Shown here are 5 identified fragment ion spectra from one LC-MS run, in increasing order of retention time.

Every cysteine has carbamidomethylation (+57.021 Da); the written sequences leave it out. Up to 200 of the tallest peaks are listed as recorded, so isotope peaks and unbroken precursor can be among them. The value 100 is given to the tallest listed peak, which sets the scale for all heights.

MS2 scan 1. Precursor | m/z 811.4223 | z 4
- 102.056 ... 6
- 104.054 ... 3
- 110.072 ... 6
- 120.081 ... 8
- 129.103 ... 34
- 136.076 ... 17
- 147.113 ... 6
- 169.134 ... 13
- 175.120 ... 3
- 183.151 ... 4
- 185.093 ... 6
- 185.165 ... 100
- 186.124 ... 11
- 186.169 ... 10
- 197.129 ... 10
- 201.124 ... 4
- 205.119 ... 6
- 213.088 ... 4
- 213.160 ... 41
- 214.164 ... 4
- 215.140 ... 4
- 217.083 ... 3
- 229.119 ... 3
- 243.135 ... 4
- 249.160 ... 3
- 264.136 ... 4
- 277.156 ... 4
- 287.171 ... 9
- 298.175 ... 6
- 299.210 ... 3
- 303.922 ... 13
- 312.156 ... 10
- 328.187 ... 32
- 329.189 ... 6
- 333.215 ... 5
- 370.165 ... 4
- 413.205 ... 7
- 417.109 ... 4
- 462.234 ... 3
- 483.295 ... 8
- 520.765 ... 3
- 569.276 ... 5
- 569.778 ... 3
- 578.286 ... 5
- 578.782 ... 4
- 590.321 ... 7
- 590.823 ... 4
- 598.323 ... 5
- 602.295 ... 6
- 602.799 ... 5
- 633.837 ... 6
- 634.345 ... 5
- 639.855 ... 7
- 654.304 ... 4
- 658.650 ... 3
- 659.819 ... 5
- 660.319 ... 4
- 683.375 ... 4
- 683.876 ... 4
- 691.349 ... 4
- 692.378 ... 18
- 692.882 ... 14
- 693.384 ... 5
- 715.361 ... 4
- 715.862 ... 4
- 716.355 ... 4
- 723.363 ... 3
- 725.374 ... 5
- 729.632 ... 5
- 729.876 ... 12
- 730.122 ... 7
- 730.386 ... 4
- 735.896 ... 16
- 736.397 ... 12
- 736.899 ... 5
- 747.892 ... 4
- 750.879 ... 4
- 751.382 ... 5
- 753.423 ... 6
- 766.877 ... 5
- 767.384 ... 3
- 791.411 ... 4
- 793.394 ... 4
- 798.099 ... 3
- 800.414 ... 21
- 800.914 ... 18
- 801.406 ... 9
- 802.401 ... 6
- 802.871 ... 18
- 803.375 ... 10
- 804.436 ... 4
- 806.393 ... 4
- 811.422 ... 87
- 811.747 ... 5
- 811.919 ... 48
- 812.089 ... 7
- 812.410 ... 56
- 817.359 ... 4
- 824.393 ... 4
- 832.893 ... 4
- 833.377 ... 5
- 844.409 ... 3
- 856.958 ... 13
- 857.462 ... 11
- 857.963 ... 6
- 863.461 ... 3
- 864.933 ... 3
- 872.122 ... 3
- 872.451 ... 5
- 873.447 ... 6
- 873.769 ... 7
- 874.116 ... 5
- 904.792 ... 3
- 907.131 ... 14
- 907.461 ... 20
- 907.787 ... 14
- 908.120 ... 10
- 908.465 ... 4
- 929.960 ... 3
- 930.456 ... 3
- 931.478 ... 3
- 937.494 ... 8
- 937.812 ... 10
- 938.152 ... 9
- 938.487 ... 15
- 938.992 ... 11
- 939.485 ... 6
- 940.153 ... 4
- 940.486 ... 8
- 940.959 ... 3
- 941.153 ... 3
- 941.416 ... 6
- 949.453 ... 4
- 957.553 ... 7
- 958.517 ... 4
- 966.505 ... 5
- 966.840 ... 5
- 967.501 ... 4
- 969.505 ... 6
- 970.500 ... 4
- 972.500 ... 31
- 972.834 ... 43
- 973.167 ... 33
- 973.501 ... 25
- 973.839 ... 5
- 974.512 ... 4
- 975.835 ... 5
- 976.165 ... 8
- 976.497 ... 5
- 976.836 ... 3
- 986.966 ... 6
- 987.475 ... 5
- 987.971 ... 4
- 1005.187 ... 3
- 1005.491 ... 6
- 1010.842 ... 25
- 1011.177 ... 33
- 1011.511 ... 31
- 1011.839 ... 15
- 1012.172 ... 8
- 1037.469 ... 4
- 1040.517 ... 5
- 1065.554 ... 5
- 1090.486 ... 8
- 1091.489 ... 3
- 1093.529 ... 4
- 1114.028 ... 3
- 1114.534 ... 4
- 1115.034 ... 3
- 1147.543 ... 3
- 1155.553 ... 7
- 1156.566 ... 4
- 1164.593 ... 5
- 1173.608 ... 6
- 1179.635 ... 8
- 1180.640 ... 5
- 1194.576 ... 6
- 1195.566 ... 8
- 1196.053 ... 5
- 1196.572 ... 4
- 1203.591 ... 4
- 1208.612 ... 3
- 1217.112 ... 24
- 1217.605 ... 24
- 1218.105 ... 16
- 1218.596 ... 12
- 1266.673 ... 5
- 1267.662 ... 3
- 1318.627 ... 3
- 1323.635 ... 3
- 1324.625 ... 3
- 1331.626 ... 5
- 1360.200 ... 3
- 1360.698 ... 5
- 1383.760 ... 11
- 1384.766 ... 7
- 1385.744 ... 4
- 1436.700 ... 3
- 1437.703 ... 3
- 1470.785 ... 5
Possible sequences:
  VIDPVTGKPCAGTAYLESPLSEPREELKVS [0.90]
Mods: only the fixed ones; Calculated mass: 3241.6540 Da
Peaks accounted for: 102.056: imm. E, 136.076: imm. Y, 169.134: int(PV-CO), 185.093: int(SP), 185.165: a2, 186.124: int(GK), 186.169: a2 M+1, 197.129: int(PV), 201.124: int(VT), 205.119: y2, 213.088: int(DP), 213.160: b2, 214.164: b2 M+1, 215.140: y4-NH3++, 217.083: int(ES), 229.119: int(ID), 243.135: int(LE), 249.160: int(YL-CO), 277.156: int(YL), 287.171: int(TGK), 298.175: int(PVT), 312.156: int(DPV), 328.187: b3, 329.189: b3 M+1, 333.215: y3, 413.205: int(DPVT), 483.295: int(PVTGK), 598.323: b12++, 683.375: y12-H2O++, 683.876: y12-H2O++ M+1, 692.378: y12++, 692.882: y12++ M+1, 693.384: y12++ M+2, 729.632: y27++++, 729.876: y27++++ M+1, 730.122: y27++++ M+2, 735.896: y13++, 736.397: y13++ M+1, 736.899: y13++ M+2, 791.411: y14-H2O++, 800.414: y14++, 800.914: y14++ M+1, 811.422: precursor++++, 856.958: y15++, 857.462: y15++ M+1, 857.963: y15++ M+2, 873.447: y24+++, 907.131: y25+++, 907.461: y25+++ M+1, 940.153: y26+++, 940.486: y26+++ M+1, 957.553: y8, 972.500: y27+++, 972.834: y27+++ M+1, 973.167: y27+++ M+2, 973.501: y27+++ M+3, 1010.842: y28+++, 1011.177: y28+++ M+1, 1011.511: y28+++ M+2, 1011.839: y28+++ M+3, 1173.608: y10, 1208.612: y22-NH3++, 1217.112: y22++, 1217.605: y22++ M+1, 1218.105: y22++ M+2, 1360.200: y25++, 1360.698: y25++ M+1, 1383.760: y12, 1384.766: y12 M+1, 1470.785: y13

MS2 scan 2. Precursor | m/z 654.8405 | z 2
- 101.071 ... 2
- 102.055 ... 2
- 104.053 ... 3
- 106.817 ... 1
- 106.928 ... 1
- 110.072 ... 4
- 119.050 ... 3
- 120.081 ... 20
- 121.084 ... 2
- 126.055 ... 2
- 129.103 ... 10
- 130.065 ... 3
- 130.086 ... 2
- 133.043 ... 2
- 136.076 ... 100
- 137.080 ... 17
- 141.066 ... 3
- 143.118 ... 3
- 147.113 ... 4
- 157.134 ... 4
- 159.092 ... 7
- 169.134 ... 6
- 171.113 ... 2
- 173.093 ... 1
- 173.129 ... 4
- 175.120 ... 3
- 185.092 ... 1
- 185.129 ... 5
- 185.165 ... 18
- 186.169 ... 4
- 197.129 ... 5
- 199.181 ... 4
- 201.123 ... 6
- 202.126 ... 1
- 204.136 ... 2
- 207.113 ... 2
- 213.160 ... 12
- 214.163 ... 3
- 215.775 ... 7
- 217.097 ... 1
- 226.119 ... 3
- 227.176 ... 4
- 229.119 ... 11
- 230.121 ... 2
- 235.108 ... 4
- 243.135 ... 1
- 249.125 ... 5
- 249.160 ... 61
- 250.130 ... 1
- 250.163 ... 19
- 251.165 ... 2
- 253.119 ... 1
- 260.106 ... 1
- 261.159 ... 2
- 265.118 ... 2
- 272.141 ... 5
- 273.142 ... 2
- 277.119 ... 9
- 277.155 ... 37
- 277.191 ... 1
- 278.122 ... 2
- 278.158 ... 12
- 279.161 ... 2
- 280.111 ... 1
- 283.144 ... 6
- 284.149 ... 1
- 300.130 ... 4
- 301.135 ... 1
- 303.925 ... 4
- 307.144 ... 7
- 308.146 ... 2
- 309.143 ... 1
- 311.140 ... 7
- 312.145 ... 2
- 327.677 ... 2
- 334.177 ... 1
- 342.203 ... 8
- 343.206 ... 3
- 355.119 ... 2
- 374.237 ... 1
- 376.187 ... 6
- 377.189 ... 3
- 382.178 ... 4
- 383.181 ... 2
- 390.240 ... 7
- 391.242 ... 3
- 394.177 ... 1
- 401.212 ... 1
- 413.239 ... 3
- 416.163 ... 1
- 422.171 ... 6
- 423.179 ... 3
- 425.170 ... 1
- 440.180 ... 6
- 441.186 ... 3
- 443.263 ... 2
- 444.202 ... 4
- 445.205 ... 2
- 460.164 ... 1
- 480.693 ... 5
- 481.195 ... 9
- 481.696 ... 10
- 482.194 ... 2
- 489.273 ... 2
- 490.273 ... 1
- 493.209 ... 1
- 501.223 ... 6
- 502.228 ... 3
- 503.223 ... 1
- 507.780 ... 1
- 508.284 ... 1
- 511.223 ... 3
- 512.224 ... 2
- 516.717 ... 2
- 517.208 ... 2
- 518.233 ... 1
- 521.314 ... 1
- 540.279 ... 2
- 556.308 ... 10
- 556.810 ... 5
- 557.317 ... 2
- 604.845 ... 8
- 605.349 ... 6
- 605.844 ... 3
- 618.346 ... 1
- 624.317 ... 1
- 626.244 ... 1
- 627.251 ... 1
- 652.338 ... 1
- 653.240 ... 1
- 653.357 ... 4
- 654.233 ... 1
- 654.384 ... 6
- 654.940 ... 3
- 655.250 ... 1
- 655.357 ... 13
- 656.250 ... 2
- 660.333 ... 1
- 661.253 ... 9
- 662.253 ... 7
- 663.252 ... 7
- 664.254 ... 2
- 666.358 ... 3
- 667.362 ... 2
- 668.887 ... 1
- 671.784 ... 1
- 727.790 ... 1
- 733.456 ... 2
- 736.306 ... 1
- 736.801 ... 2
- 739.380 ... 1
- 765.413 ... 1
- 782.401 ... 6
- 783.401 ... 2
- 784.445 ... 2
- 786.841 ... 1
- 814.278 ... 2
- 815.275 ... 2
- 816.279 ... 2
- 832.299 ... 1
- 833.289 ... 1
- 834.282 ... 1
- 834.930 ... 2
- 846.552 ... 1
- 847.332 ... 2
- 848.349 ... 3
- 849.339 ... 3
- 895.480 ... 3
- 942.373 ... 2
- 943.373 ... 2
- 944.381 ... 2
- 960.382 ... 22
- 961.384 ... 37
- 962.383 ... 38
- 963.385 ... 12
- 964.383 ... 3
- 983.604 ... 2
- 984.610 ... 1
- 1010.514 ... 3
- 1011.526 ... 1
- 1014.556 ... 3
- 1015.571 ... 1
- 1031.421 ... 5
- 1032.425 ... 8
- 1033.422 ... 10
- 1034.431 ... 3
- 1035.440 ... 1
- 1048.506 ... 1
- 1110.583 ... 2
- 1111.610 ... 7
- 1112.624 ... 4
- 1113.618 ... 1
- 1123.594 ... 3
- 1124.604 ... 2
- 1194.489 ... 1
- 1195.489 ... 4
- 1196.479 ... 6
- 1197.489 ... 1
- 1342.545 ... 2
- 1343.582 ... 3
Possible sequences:
  FLSLTEEDLNK [0.90]
Mods: none; Calculated mass: 1307.6609 Da
Peaks accounted for: 102.055: imm. E, 120.081: imm. F, 121.084: imm. F M+1, 129.103: y1-H2O, 130.086: y1-NH3, 147.113: y1, 261.159: b2, 374.237: y3, 443.263: b4-H2O, 489.273: y4, 490.273: y4 M+1, 1048.506: b9

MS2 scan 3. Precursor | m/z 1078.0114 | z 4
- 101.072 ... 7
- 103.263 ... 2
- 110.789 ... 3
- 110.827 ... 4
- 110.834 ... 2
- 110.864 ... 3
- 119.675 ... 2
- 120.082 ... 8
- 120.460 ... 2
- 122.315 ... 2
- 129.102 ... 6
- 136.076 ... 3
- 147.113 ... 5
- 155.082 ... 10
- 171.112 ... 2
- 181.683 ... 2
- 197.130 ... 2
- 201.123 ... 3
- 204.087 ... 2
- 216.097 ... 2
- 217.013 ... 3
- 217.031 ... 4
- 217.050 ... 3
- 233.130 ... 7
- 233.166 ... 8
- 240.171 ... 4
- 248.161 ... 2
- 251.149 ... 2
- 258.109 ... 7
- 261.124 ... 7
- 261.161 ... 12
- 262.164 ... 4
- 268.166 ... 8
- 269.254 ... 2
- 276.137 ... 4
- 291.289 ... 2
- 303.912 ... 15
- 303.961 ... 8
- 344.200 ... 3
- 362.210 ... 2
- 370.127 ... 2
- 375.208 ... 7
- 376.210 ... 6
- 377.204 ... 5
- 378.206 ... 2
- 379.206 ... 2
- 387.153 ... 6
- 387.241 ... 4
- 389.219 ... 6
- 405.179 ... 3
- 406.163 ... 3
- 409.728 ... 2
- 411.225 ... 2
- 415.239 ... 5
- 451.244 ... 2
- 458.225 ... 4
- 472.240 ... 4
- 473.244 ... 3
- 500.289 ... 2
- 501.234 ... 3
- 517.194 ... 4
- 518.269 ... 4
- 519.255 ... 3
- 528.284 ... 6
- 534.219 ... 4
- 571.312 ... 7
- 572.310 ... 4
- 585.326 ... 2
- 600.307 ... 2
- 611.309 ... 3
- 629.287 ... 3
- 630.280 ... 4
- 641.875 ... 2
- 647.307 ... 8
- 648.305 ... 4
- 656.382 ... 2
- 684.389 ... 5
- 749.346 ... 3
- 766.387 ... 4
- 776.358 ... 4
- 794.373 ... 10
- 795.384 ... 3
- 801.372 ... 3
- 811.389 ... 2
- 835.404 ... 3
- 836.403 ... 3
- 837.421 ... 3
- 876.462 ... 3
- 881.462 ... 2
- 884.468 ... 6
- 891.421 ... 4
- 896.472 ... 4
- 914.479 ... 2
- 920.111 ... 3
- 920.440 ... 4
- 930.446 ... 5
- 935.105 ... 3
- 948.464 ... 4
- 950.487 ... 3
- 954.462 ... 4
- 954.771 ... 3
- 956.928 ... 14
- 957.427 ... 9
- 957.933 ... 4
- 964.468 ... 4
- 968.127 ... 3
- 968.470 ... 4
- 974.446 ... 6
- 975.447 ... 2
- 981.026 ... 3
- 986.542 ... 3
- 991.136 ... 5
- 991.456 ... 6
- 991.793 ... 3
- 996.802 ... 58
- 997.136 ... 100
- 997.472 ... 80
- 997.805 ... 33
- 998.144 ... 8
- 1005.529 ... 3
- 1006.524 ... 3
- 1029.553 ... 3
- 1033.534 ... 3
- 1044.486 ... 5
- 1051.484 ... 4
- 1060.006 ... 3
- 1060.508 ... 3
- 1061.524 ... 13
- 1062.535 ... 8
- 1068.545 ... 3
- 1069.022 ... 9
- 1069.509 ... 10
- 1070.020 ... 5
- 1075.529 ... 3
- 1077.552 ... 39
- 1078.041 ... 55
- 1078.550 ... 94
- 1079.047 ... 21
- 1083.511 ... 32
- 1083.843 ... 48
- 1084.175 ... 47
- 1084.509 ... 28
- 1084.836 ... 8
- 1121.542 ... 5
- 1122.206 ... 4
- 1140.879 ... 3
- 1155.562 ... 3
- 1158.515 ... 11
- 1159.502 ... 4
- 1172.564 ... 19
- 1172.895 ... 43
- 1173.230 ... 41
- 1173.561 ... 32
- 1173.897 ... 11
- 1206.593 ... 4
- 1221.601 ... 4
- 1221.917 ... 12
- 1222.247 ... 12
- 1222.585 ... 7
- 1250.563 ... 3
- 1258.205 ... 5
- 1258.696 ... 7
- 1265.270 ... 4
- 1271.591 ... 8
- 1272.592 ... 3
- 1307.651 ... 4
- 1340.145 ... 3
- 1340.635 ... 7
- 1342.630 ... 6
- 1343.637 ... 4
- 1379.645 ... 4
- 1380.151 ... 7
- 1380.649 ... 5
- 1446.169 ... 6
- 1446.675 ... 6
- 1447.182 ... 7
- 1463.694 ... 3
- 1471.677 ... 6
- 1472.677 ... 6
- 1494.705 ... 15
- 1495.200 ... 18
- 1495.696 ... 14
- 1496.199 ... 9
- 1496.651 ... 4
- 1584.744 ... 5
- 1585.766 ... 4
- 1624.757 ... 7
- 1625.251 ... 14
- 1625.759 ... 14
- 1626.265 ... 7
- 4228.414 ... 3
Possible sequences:
  LFQEEFPGIPYPPDAAVECHRGECQSEGVLFFQGNRK [0.90]
Mods: only the fixed ones; Calculated mass: 4308.0157 Da
Peaks accounted for: 101.072: imm. Q, 120.082: imm. F, 129.102: y1-H2O, 136.076: imm. Y, 147.113: y1, 155.082: int(PG), 171.112: int(GI), 216.097: int(QS), 233.130: int(PY-CO), 233.166: a2, 258.109: int(QE), 261.124: int(PY), 261.161: b2, 262.164: b2 M+1, 268.166: int(PGI), 276.137: int(FQ), 375.208: y6++, 387.153: int(QEE), 389.219: b3, 405.179: int(FQE), 406.163: int(EEF), 415.239: int(FPGI), 501.234: b4-NH3, 518.269: b4, 528.284: int(PGIPY), 534.219: int(FQEE), 629.287: b5-H2O, 630.280: b5-NH3, 647.307: b5, 648.305: b5 M+1, 776.358: b6-H2O, 794.373: b6, 835.404: y14++, 891.421: b7, 896.472: y7, 930.446: b8-H2O, 948.464: b8, 964.468: y25+++, 996.802: y26+++, 997.136: y26+++ M+1, 997.472: y26+++ M+2, 997.805: y26+++ M+3, 1033.534: a9, 1061.524: b9, 1062.535: b9 M+1, 1083.511: y28+++, 1083.843: y28+++ M+1, 1084.175: y28+++ M+2, 1084.509: y28+++ M+3, 1172.564: y31+++, 1172.895: y31+++ M+1, 1173.230: y31+++ M+2, 1173.561: y31+++ M+3, 1221.601: y32+++, 1340.145: y23++, 1340.635: y23++ M+1, 1446.169: y25++, 1446.675: y25++ M+1, 1447.182: y25++ M+2, 1494.705: y26++, 1495.200: y26++ M+1, 1495.696: y26++ M+2, 1496.199: y26++ M+3, 1624.757: y28++, 1625.251: y28++ M+1, 1625.759: y28++ M+2, 1626.265: y28++ M+3
Looks chimeric with: VTEQLIEAINNGDFEAYTK (2+, m/z 1078.03): 201.123: b2, 248.161: y2, 411.225: y3, 458.225: b4, 571.312: b5, 611.309: y5, 1158.515: y10, 1271.591: y11, 1342.630: y12, 1471.677: y13

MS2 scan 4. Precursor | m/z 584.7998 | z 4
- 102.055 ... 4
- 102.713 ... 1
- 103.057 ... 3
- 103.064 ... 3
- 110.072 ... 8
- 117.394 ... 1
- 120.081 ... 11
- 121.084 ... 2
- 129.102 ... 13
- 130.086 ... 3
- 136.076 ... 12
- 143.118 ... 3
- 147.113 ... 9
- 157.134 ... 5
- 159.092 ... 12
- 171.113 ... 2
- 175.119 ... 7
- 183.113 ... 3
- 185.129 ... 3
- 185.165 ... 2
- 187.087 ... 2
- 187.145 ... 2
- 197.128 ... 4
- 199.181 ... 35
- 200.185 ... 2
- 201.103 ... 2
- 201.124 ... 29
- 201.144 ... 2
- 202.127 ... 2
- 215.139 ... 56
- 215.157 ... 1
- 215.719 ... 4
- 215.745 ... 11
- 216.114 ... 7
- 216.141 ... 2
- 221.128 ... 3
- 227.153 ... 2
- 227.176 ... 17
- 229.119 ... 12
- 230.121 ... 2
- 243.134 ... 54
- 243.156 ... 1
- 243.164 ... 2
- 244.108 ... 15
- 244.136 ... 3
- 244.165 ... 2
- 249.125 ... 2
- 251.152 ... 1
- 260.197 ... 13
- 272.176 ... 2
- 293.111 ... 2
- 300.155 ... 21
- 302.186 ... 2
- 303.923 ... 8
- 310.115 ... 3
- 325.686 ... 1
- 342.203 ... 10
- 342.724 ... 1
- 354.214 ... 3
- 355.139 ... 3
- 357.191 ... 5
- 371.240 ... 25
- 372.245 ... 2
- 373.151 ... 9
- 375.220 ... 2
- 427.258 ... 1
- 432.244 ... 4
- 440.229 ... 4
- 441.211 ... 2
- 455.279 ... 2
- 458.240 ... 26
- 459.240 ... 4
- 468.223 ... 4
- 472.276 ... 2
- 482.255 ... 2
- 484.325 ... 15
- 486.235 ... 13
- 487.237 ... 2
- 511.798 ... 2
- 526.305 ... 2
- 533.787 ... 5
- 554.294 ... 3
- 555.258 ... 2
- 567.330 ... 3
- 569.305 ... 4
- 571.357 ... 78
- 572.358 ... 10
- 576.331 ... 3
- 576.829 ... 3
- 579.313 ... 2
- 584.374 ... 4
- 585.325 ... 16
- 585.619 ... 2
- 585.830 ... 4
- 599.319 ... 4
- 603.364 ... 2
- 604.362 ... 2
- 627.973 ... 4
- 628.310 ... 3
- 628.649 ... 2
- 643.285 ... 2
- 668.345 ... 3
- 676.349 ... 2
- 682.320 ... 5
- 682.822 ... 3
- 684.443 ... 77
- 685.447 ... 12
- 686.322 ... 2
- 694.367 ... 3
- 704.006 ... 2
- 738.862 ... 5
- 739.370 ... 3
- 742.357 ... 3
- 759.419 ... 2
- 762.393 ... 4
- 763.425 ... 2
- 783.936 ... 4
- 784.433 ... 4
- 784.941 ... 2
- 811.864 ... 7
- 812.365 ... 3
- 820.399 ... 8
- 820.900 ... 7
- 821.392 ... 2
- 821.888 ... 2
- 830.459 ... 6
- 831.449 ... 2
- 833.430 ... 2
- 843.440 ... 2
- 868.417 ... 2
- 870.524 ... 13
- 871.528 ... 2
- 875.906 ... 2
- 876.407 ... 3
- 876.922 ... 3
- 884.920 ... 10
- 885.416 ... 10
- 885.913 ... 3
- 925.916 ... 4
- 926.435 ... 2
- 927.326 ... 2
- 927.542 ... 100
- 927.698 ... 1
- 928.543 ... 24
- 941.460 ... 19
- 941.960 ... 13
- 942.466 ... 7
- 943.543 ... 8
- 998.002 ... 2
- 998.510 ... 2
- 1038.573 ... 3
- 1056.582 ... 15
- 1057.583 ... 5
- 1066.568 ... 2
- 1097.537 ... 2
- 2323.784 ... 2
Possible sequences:
  ILDILEYIHEHEYVHGDIK [0.90]
Mods: none; Calculated mass: 2335.1848 Da
Peaks accounted for: 102.055: imm. E, 110.072: imm. H, 129.102: y1-H2O, 130.086: y1-NH3, 136.076: imm. Y, 147.113: y1, 199.181: a2, 200.185: a2 M+1, 227.176: b2, 260.197: y2, 325.686: y6-H2O++, 342.203: b3, 375.220: y3, 432.244: y4, 455.279: b4, 569.305: y5, 627.973: y15+++, 628.310: y15+++ M+1, 628.649: y15+++ M+2, 682.320: y11++, 682.822: y11++ M+1, 704.006: y17+++, 738.862: y12++, 739.370: y12++ M+1, 820.399: y13++, 820.900: y13++ M+1, 831.449: y7, 875.906: y14-H2O++, 876.407: y14-NH3++, 884.920: y14++, 885.416: y14++ M+1, 885.913: y14++ M+2, 941.460: y15++, 941.960: y15++ M+1, 942.466: y15++ M+2, 998.002: y16++, 998.510: y16++ M+1, 1097.537: y9
Looks chimeric with: LEGWLSLPVR (2+, m/z 585.34): 175.119: y1, 243.134: b2, 300.155: b3, 371.240: y3, 484.325: y4, 486.235: b4, 571.357: y5, 599.319: b5, 684.443: y6, 870.524: y7, 927.542: y8, 1056.582: y9

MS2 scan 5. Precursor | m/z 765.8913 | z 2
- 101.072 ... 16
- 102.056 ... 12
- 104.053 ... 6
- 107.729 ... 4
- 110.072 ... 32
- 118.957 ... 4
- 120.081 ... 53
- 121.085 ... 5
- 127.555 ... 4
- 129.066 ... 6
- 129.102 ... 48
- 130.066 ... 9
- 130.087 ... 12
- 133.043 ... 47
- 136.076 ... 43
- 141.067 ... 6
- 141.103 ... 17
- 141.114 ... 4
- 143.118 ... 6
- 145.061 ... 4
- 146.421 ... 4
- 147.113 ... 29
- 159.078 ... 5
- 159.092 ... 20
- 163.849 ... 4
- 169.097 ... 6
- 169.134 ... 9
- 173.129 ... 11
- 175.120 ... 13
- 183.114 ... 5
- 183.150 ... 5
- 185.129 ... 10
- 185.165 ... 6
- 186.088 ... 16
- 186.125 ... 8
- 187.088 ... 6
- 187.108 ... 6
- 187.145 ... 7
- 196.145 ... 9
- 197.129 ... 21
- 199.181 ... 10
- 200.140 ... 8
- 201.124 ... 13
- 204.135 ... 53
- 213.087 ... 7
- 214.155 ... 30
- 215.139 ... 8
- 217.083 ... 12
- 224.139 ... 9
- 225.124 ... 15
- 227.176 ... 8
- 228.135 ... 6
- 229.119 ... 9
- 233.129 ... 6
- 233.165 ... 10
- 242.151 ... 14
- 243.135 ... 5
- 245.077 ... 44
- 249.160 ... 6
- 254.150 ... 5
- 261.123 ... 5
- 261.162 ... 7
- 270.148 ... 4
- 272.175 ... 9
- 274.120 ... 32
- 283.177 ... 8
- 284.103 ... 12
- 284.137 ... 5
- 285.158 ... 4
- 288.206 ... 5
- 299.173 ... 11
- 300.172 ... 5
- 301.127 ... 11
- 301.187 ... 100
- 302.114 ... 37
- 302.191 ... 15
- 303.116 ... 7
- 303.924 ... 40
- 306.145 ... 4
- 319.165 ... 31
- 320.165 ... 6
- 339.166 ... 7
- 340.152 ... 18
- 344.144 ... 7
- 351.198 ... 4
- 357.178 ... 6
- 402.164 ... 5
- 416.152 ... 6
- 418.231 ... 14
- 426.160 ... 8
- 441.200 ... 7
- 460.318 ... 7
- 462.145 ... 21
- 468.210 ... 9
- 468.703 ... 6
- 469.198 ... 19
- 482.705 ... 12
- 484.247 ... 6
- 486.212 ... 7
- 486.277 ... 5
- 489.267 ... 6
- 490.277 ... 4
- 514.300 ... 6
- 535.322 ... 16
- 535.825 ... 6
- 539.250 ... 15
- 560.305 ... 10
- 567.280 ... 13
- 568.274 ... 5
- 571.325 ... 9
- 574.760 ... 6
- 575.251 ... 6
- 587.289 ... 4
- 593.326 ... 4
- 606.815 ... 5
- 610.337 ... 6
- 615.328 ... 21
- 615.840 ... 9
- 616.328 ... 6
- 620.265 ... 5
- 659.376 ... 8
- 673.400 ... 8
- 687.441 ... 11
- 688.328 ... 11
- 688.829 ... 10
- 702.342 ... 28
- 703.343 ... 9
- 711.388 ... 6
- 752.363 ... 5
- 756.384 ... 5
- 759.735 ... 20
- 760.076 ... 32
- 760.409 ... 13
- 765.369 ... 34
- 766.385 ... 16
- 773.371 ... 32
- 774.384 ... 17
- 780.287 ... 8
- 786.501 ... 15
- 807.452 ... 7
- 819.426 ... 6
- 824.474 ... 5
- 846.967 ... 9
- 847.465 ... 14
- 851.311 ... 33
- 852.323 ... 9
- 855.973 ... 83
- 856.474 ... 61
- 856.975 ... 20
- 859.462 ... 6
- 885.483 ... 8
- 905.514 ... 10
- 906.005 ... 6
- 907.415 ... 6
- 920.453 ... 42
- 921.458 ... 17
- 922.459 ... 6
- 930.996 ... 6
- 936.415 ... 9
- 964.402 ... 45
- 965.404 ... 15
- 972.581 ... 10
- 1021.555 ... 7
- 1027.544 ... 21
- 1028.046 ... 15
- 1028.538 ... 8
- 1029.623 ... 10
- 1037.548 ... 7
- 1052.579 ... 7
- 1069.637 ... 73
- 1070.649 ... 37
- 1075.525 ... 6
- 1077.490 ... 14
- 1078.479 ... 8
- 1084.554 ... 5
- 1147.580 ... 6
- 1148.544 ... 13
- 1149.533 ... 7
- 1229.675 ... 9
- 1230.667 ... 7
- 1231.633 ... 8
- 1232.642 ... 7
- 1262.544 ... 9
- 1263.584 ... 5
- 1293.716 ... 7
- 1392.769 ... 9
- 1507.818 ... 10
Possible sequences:
  DWCPWVNITLVK [0.99]
Mods: only the fixed ones; Calculated mass: 1529.7701 Da
Peaks accounted for: 129.102: y1-H2O, 130.087: y1-NH3, 133.043: imm. C(cam), 147.113: y1, 159.092: imm. W, 274.120: a2, 284.103: b2-H2O, 302.114: b2, 303.116: b2 M+1, 460.318: y4, 462.145: b3, 535.322: y9++, 535.825: y9++ M+1, 606.815: y10-NH3++, 615.328: y10++, 687.441: y6, 786.501: y7, 972.581: y8, 1069.637: y9, 1070.649: y9 M+1, 1229.675: y10
Looks chimeric with: YHDFGCALLANLFASEGQPGK (3+, m/z 765.70): 204.135: y2, 301.127: b2, 301.187: y3, 702.342: y7, 851.311: b7, 920.453: y9, 964.402: b8, 1077.490: b9, 1147.580: y11

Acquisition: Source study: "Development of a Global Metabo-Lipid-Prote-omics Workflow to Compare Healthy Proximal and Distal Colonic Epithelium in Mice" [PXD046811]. Source species: Mus musculus. Sample details: genotype: wild type; health: healthy. Peptides were generated by digestion with trypsin. Instrument: Q Exactive HF-X; fragmentation: HCD.